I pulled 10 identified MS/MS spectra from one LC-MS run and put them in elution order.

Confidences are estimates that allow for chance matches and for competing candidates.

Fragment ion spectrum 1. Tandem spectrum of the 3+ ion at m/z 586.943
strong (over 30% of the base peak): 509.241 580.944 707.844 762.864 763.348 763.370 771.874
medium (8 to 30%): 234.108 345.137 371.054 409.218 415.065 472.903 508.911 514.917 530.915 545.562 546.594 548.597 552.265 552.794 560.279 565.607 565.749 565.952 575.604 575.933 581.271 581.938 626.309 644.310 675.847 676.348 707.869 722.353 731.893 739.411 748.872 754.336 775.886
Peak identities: 707.844 is y12^2, 771.874 is y13^2, 763.370 is y13-H2O^2 13C, 762.864 is y13-H2O^2, 580.944 is prec-H2O^3, 676.348 is y12-CH4SO^2 13C, 565.607 is prec-CH4SO^3, 739.411 is y7, 626.309 is y11^2, 675.847 is y12-CH4SO^2, 552.794 is y10^2, 548.597 is y14^3, 514.917 is y13^3, 345.137 is b3, 581.271 is prec-NH3^3
Suggested sequence: DTQYM[+15.9949]IDHGVEVAHK
Est. probability: 0.90
Modified residues: oxidation on M5
Theoretical neutral mass: 1757.8043 Da
Observed mass: 1757.807 Da
Residues whose order the peaks leave open: I6-H8, G9-K15

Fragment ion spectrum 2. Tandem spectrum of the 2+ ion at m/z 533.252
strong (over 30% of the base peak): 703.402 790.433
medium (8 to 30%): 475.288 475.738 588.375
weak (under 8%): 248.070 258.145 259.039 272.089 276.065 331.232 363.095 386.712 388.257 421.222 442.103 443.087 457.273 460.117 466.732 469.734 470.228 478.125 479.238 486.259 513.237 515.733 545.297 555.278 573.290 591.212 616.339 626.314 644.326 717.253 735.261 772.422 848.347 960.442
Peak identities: 790.433 is y8, 703.402 is y7, 475.288 is y5, 588.375 is y6, 475.738 is y9^2, 478.125 is b4, 388.257 is y4, 772.422 is y8-H2O, 460.117 is b4-H2O, 386.712 is y8-H2O^2, 363.095 is b3, 276.065 is b2, 248.070 is a2, 591.212 is b5, 258.145 is internal LSG, 735.261 is b7, 331.232 is y3, 848.347 is b8, 717.253 is b7-H2O, 457.273 is y5-H2O, 466.732 is y9-H2O^2
Suggested sequence: DC[+57.0215]SDLSGLAK
Est. probability: 0.99
Modified residues: carbamidomethylation on C2
Theoretical neutral mass: 1064.4808 Da
Observed mass: 1064.489 Da
Residues whose order the peaks leave open: A9-K10

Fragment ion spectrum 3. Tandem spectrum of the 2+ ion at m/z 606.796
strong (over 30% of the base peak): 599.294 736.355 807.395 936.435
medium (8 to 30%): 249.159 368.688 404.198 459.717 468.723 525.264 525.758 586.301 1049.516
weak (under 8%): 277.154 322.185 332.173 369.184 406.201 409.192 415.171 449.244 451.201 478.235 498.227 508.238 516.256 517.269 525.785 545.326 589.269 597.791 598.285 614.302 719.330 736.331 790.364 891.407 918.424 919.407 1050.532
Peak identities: 807.395 is y6, 936.435 is y7, 736.355 is y5, 599.294 is y4, 525.264 is y8^2, 468.723 is y7^2, 249.159 is a2, 1049.516 is y8, 586.301 is a5, 404.198 is y6^2, 459.717 is y7-H2O^2, 406.201 is b3, 598.285 is prec-NH3^2, 597.791 is prec-H2O^2, 614.302 is b5, 790.364 is y6-NH3, 322.185 is y2, 918.424 is y7-H2O, 516.256 is y8-H2O^2, 891.407 is b7, 277.154 is b2, 719.330 is y5-NH3, 919.407 is y7-NH3, 415.171 is internal HNY
Suggested sequence: YLEAHNYFR
Est. probability: 0.99
Modified residues: none
Theoretical neutral mass: 1211.5724 Da
Observed mass: 1211.577 Da
Residues whose order the peaks leave open: N6-Y7, F8-R9

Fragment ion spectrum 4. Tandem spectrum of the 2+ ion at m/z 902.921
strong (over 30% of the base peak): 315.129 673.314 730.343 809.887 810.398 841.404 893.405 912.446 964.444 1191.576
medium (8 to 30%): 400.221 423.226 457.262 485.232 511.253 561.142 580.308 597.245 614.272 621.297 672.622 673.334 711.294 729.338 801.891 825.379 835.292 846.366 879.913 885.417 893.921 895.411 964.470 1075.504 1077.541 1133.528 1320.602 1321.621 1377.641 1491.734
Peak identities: 964.444 is y8, 730.343 is y6, 893.405 is y7, 315.129 is b3, 841.404 is b8, 1191.576 is y10, 809.887 is y14^2, 673.314 is y5, 912.446 is b9, 1075.504 is b10, 895.411 is b9-NH3, 711.294 is b7-NH3, 893.921 is prec-H2O^2, 614.272 is b6, 1377.641 is y12, 485.232 is b5, 1077.541 is y9, 1320.602 is y11, 423.226 is y3, 597.245 is b6-NH3
Suggested sequence: GEQLGENLAYGYSFEK
Est. probability: 0.99
Modified residues: none
Theoretical neutral mass: 1803.8315 Da
Observed mass: 1803.827 Da
Residues whose order the peaks leave open: G1-E2, Y12-S13, F14-K16

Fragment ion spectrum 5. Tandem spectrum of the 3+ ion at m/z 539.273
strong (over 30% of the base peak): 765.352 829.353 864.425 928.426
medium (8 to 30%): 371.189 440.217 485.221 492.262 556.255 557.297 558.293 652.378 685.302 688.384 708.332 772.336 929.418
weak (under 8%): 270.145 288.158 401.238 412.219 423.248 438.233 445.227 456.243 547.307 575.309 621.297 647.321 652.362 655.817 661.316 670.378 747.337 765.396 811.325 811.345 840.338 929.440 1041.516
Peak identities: 829.353 is y7, 864.425 is y8-CH4SO, 928.426 is y8, 685.302 is y5, 772.336 is y6, 556.255 is y4, 688.384 is b7, 708.332 is y6-CH4SO, 492.262 is y4-CH4SO, 557.297 is b6-H2O, 485.221 is y3, 371.189 is b4-H2O, 670.378 is b7-H2O, 270.145 is b3-H2O, 811.345 is y7-H2O, 1041.516 is y9, 288.158 is b3, 575.309 is b6
Suggested sequence: SSITSVLVGSEAM[+15.9949]YR
Est. probability: 0.99
Modified residues: oxidation on M13
Theoretical neutral mass: 1614.7923 Da
Protein match: glucan 1,3-beta-glucosidase (BOH78_2598, A0A099P0V1)
Observed mass: 1614.797 Da
Residues whose order the peaks leave open: S1-I3, T4-V6, M13-R15

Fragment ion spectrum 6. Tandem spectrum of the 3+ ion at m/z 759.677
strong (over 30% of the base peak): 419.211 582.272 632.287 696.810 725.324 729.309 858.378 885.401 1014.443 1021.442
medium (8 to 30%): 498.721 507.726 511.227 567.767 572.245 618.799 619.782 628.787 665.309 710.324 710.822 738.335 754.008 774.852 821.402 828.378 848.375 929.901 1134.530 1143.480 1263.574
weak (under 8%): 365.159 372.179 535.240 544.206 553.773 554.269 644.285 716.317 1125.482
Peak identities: 729.309 is y5, 885.401 is y7, 582.272 is y4, 1021.442 is b10, 419.211 is y3, 858.378 is b9, 725.324 is b14^2, 632.287 is b12^2, 1014.443 is y8, 696.810 is b13^2, 567.767 is b11^2, 828.378 is y6, 511.227 is b10^2, 774.852 is b15^2, 848.375 is b16^2, 507.726 is y8^2, 1143.480 is y9, 1134.530 is b11, 572.245 is y9^2, 628.787 is y10^2, 929.901 is b17^2, 821.402 is y7-CH4SO, 1263.574 is b12, 665.309 is y5-CH4SO, 710.822 is y11^2 13C, 498.721 is y8-H2O^2, 710.324 is y11^2, 754.008 is prec-NH3^3, 619.782 is y10-H2O^2, 372.179 is internal LEE, 365.159 is y5^2, 716.317 is b14-H2O^2, 535.240 is internal YLEE, 1125.482 is y9-H2O
Suggested sequence: GDGAHSSFVYLEEGVM[+15.9949]YPM[+15.9949]R
Est. probability: 0.90
Modified residues: oxidation on M16 and oxidation on M19
Theoretical neutral mass: 2275.9878 Da
Observed mass: 2276.009 Da
Residues whose order the peaks leave open: G1-V9, P18-R20

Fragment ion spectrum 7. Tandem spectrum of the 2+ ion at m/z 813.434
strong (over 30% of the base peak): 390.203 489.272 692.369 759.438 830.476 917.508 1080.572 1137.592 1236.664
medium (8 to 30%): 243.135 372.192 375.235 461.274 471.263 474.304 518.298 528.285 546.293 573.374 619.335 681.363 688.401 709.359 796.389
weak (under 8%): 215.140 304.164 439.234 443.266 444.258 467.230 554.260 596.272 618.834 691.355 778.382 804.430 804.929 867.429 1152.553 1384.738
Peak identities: 1137.592 is y11, 917.508 is y9, 390.203 is b3, 759.438 is y7, 830.476 is y8, 692.369 is y13^2, 1080.572 is y10, 489.272 is b4, 1236.664 is y12, 688.401 is y6, 546.293 is b5, 709.359 is b6, 375.235 is y3, 372.192 is b3-H2O, 474.304 is y4, 528.285 is b5-H2O, 573.374 is y5, 471.263 is b4-H2O, 681.363 is a6, 796.389 is b7, 461.274 is a4, 518.298 is a5, 243.135 is b2, 804.929 is prec-H2O^2 13C, 215.140 is a2, 804.430 is prec-H2O^2, 618.834 is y12^2, 867.429 is b8, 778.382 is b7-H2O, 1152.553 is b11, 467.230 is internal FVGY, 304.164 is internal FVG
Suggested sequence: EIFVGYSAADVVSLR
Est. probability: 0.99
Modified residues: none
Theoretical neutral mass: 1624.8461 Da
Observed mass: 1624.853 Da
Residues whose order the peaks leave open: E1-I2, S13-R15

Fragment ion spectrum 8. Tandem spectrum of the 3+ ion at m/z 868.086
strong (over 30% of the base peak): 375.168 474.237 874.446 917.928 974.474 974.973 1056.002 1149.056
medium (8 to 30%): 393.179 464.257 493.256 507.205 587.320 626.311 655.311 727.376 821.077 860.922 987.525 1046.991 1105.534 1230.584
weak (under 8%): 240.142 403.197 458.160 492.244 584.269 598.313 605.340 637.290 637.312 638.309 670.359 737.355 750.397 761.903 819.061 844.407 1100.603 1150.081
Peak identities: 1056.002 is y19^2, 974.973 is y18^2 13C, 874.446 is y8, 917.928 is y17^2, 474.237 is b5-H2O, 1149.056 is y21^2, 974.474 is y18^2, 375.168 is b4-H2O, 987.525 is y9, 727.376 is y7, 393.179 is b4, 655.311 is b6, 1046.991 is y19-H2O^2, 1105.534 is y20^2, 1230.584 is y22^2, 1100.603 is y10, 492.244 is b5, 844.407 is y23^3, 750.397 is b7-H2O, 670.359 is y6, 637.290 is b6-H2O
Suggested sequence: AAYSVYLDDSSNSEILFGAIDHSK
Est. probability: 0.90
Modified residues: none
Theoretical neutral mass: 2601.2235 Da
Observed mass: 2601.236 Da
Residues whose order the peaks leave open: D8-E14, A19-K24

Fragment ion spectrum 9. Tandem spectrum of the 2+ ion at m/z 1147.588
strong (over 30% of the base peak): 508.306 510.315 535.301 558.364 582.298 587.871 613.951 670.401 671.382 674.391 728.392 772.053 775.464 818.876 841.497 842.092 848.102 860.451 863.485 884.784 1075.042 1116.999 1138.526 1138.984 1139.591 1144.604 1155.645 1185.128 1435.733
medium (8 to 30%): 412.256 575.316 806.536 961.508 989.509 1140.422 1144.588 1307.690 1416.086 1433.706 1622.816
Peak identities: 860.451 is b8, 674.391 is b6, 728.392 is y6, 671.382 is y5, 841.497 is y7, 508.306 is y4, 575.316 is b5
Suggested sequence: AIYNLVDAQYSQSIGYYVVK
Est. probability: 0.90
Modified residues: none
Theoretical neutral mass: 2293.1630 Da
Observed mass: 2293.161 Da
Residues whose order the peaks leave open: A1-L5, D7-A8, Q9-S13, Y17-K20

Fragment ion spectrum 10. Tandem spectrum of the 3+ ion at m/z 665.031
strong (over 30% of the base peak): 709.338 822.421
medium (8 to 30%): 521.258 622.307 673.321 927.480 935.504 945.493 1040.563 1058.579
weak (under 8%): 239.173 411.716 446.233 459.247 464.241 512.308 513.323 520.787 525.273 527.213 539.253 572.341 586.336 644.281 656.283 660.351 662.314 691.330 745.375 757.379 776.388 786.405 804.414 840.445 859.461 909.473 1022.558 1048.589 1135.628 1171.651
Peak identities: 709.338 is y7, 822.421 is y8, 935.504 is y9, 622.307 is y6, 1040.563 is b11-H2O, 1058.579 is b11, 927.480 is b10-H2O, 521.258 is y5, 945.493 is b10, 840.445 is b9-H2O, 1171.651 is b12, 691.330 is y7-H2O, 1048.589 is y10, 804.414 is y8-H2O, 512.308 is b5, 411.716 is y8^2, 1135.628 is y11, 660.351 is y13-H2O^2, 459.247 is y9-H2O^2
Suggested sequence: IGLLDSGTTSLILSTSDATK
Est. probability: 0.90
Modified residues: none
Theoretical neutral mass: 1992.0627 Da
Observed mass: 1992.071 Da
Residues whose order the peaks leave open: I1-D5, S6-T9, S16-K20

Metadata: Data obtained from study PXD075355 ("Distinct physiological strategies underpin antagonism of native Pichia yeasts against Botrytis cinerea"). Organisms in this study: Pichia kudriavzevii and Pichia kluyveri. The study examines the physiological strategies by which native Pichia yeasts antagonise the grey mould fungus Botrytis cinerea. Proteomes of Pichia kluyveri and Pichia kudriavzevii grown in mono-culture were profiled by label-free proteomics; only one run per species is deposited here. Recorded for this sample: material: cells from culture; treatment: mono-culture. Digestion was done with trypsin. The mass spectrometer was timsTOF Pro.